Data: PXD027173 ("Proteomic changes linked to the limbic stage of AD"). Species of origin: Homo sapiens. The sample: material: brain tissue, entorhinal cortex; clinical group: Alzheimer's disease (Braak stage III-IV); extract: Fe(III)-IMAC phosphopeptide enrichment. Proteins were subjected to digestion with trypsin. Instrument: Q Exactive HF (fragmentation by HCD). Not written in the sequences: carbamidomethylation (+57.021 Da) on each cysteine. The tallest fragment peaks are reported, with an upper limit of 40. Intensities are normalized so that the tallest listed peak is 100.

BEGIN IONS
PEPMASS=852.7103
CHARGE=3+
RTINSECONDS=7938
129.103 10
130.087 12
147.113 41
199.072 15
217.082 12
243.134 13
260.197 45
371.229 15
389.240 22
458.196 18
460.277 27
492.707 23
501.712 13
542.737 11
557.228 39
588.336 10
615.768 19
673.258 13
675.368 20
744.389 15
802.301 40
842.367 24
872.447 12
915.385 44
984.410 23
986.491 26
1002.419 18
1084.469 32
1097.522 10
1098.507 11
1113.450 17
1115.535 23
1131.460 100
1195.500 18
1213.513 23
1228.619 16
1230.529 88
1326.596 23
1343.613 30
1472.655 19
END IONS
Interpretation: HSGFEDELSEVLENQS(+79.97)SQAELK
Match probability: 95%
Modifications: phosphorylation on S16
Calculated monoisotopic mass: 2555.1065 Da
Intensity explained: 98%
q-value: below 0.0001
From protein: Chromogranin-A (CHGA, P10645)
Protein's organism: Homo sapiens
Residues the ladder does not order: H1-D6, N14-Q15
Assigned peaks:
y1	147.113
y2	260.197
y3	389.240
y4	460.277
y5	588.336
y6	675.368
y7	842.367
y9	1084.469
y9(2+)	542.737
y10	1213.513
y11	1326.596
b6	673.258
b7	802.301
b8	915.385
b8(2+)	458.196
b9	1002.419
b9(2+)	501.712
b10	1131.460
b11	1230.529
b11(2+)	615.768
b12	1343.613
b13	1472.655
y1-H2O	129.103
y1-NH3	130.087
y3-H2O	371.229
y7-H3PO4	744.389
y8-H3PO4	872.447
y9-H3PO4	986.491
y10-H3PO4	1115.535
y10-H2O	1195.500
y11-H3PO4	1228.619
b9-H2O	984.410
b9-H2O(2+)	492.707
b10-H2O	1113.450
b10-H2O(2+)	557.228
SE-H2O internal	199.072
SE internal	217.082
EL internal	243.134